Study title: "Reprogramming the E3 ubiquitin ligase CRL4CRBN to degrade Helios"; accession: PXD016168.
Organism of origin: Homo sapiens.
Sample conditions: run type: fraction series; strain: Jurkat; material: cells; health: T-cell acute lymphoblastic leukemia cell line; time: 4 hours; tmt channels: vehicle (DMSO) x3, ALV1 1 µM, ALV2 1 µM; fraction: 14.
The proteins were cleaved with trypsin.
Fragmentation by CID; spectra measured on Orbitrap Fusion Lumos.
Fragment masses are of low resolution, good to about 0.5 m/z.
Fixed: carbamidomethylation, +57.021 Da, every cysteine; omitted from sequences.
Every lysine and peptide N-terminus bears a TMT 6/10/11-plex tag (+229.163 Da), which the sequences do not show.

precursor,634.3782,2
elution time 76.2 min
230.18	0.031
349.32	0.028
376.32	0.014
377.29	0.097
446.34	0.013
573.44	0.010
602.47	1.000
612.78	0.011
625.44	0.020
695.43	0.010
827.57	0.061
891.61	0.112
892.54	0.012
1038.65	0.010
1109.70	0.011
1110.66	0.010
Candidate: FPVATM(ox)K
Reliability: high
PTMs: oxidation on M6; Chemical formula: C53[13C]8H100N10[15N]2O14S; Theoretical neutral mass: 1266.7412 Da; Mass error: +0.5 ppm; Matched intensity: 21%; Backbone bonds with an ion: 3 of 6; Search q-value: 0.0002; Taxon: Homo sapiens; Residues the ladder does not order: P2-V3, A4-M6
What each peak is:
230.18	0.031 = ?
349.32	0.028 = a1
376.32	0.014 = y1
377.29	0.097 = b1
446.34	0.013 = a2
573.44	0.010 = b3
602.47	1.000 = ?
612.78	0.011 = ?
625.44	0.020 = precursor-H2O++
695.43	0.010 = ?
827.57	0.061 = ?
891.61	0.112 = y6
892.54	0.012 = b6
1038.65	0.010 = ?
1109.70	0.011 = ?
1110.66	0.010 = ?